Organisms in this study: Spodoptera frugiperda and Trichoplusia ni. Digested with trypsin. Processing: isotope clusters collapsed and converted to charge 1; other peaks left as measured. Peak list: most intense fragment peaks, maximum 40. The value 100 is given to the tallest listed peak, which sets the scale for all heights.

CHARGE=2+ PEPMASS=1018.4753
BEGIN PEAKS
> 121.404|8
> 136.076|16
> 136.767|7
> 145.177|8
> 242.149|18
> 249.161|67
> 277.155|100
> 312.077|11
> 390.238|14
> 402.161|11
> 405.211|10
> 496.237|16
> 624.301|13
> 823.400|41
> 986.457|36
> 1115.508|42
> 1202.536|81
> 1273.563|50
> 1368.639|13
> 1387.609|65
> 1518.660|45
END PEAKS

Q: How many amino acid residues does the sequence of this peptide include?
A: 17 residues in total.

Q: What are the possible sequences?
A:
#1 LYLQMNASEYAQQDSFK [99%]

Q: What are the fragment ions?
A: 136.08 is Imm-Y, 242.15 is int. LQ, 249.16 is a2+, 277.16 is b2+, 390.24 is b3+, 402.16 is int. NASE, 496.24 is y4+, 624.30 is y5+, 823.40 is y7+, 986.46 is y8+, 1115.51 is y9+, 1202.54 is y10+, 1273.56 is y11+, 1387.61 is y12+, 1518.66 is y13+

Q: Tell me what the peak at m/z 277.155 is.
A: You are looking at b2+ at m/z 277.155, which corresponds to the first 2 residues (LY), charge 1+.

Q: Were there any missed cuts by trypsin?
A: No.

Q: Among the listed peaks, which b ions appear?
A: b2 and b3.

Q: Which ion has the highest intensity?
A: For m/z 277.155, the assignment is b2+: the first 2 residues (LY), charge 1+.